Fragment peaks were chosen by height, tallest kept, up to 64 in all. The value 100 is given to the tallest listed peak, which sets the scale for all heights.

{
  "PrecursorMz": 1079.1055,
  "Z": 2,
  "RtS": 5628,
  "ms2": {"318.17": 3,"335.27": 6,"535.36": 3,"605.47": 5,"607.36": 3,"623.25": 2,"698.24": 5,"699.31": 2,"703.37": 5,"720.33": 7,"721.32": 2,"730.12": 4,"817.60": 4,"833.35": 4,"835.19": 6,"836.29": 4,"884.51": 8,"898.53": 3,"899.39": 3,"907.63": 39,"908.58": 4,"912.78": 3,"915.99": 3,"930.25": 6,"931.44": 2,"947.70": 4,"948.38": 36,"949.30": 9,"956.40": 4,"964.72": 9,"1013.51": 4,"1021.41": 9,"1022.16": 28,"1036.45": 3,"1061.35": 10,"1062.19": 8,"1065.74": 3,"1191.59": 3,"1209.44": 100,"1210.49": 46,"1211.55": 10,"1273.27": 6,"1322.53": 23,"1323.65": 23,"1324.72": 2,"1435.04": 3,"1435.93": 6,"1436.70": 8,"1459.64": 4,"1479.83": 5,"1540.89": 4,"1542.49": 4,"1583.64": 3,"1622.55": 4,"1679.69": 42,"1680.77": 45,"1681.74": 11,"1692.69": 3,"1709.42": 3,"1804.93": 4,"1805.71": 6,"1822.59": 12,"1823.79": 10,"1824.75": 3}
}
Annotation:
m/z 535.36: y5+
m/z 698.24: y6+ +Y
m/z 884.51: y8+ +SV
m/z 1013.51: y9+ +E
m/z 1209.44: y11+ +PV
m/z 1322.53: y12+ +L
m/z 1679.69: y15+ +PFL
m/z 907.63: y16++ +K[+6.0201]
m/z 964.72: y17++ +D
m/z 1021.41: y18++ +L
m/z 835.19: b7+
m/z 948.38: b8+ +L
m/z 1459.64: b13+
m/z 1622.55: b14+ +Y
m/z 1822.59: b16+ +SI
m/z 1191.59: y11-H2O+
m/z 930.25: b8-H2O+
m/z 1692.69: b15-NH3+
m/z 1804.93: b16-H2O+
m/z 1805.71: b16-NH3+
m/z 699.31: y6+ isotope
m/z 949.30: b8+ isotope
m/z 1210.49: y11+ isotope
m/z 1323.65: y12+ isotope
m/z 1680.77: y15+ isotope
Best candidate: DLDK[+6.0201]PFLLPVESVYSIPGR[+6.0201]
Assignment confidence: 0.99
Modifications: a heavy SILAC label on K4 and a heavy SILAC label on R19
Formula: C88[13C]12H157N23O29
Calculated mass: 2156.1920 Da
Precursor mass error: +2.1 ppm
Bond coverage: 11 of 18
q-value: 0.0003
Residues whose order the peaks leave open: P5-L7, P9-V10, S12-V13, S15-I16, P17-R19

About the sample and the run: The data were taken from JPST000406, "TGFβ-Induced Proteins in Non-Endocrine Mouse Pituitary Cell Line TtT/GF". Sample organism: Mus musculus. Sample details: strain: TtT/GF; material: cultured cells; silac mix: vehicle (light) and SB431542 TGFβ receptor I inhibitor (heavy); fraction: fraction 3. Digested with trypsin. Data acquired on LTQ Orbitrap. Expect fragment mass errors of up to 0.5 m/z.